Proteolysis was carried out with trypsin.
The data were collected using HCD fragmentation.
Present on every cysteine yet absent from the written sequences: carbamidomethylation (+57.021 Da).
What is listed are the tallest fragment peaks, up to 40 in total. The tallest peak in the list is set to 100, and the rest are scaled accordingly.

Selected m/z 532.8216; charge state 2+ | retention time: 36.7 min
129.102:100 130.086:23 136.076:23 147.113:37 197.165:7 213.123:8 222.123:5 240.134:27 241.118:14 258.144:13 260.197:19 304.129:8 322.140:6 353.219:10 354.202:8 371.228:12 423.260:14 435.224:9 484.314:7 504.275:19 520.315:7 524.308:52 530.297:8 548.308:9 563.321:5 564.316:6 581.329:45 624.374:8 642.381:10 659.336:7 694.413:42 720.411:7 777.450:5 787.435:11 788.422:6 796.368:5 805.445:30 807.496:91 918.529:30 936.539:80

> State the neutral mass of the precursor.
Neutral mass = 2 × (m/z − 1.00728) = 1063.629 Da.

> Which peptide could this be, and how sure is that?
KELLGTYIK (confidence 0.99)

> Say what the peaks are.
129.10 y1-18, 807.50 y7, 936.54 y8, 524.31 y4, 581.33 y5, 694.41 y6, 147.11 y1, 805.45 b7, 918.53 b8, 240.13 b2-18, 130.09 y1-17, 136.08 immonium Y, 260.20 y2, 423.26 y3, 241.12 b2-17, 258.14 b2, 371.23 b3, 787.44 b7-18, 353.22 b3-18, 642.38 b6, 435.22 internal LGTY, 624.37 b6-18, 354.20 b3-17, 304.13 internal GTY-18, 484.31 b4, 788.42 b7-17, 322.14 internal GTY, 563.32 y5-18, 777.45 a7

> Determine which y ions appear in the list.
y1, y2, y3, y4, y5, y6, y7 and y8.

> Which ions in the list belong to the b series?
b2, b3, b4, b6, b7 and b8.

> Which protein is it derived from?
Serine/threonine-protein kinase 35 (STK35, Q8TDR2), residues 460 to 468.